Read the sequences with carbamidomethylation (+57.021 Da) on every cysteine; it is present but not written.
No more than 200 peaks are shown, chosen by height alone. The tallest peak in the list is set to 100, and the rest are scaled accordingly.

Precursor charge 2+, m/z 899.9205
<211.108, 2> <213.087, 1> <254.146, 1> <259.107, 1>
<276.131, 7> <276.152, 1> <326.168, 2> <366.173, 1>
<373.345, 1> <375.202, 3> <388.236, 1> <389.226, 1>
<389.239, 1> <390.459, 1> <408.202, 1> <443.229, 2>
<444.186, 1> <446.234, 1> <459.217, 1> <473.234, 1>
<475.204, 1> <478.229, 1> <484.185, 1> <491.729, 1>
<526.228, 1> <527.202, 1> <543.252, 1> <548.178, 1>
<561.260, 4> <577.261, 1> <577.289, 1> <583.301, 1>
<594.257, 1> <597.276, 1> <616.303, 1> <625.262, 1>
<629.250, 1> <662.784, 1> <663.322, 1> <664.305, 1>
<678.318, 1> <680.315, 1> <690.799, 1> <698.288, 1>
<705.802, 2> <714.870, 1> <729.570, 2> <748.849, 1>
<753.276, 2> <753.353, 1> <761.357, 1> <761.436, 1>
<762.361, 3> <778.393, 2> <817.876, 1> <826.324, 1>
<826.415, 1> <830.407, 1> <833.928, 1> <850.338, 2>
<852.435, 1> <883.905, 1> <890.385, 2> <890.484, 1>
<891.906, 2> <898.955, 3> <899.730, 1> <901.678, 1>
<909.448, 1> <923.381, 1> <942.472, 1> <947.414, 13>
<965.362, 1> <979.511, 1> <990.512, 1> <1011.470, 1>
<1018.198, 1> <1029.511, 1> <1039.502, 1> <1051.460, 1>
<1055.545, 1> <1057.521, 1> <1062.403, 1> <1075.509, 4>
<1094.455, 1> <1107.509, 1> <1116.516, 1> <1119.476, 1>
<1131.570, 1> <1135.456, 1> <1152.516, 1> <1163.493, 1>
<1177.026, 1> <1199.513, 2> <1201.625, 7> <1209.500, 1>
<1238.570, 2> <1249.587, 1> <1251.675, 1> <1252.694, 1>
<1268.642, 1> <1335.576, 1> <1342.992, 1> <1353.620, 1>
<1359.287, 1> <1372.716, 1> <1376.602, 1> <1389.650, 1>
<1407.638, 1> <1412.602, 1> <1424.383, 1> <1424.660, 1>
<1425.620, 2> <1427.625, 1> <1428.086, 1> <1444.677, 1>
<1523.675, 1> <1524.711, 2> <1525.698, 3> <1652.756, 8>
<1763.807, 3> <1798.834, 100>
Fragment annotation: 259.107: b2-NH3; 276.131: b2; 276.152: y2; 326.168: internal PDI; 375.202: b3; 389.239: y3; 446.234: b4; 478.229: internal ADYK; 543.252: b5-H2O; 561.260: b5; 583.301: y5-H2O; 705.802: b12 2+; 753.353: b13-H2O 2+; 761.357: y6; 762.361: y13 2+; 817.876: b14-H2O 2+; 852.435: b7; 890.385: y7; 909.448: b8; 947.414: y8; 1075.509: y9; 1238.570: y10; 1335.576: y11-H2O; 1353.620: y11; 1424.660: y12; 1523.675: b13; 1652.756: b14; 1798.834: prec
Assignment: FQVADYKGECPDIEK, secure, 99%
Calculated mass: 1797.8244 Da
Mass error: +1.2 ppm
Matched intensity: 62%
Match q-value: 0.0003
Protein: Hyaluronidase-5 (Hyal5, Q812F3)
Location: 228-242
Organism: Mus musculus
Measured neutral mass: 1797.826 Da

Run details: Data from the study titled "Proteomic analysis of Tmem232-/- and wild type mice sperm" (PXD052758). The origin of the sample is Mus musculus. Digest: trypsin. Instrument: timsTOF Pro. Note that fragments of known charge are reported as if singly charged.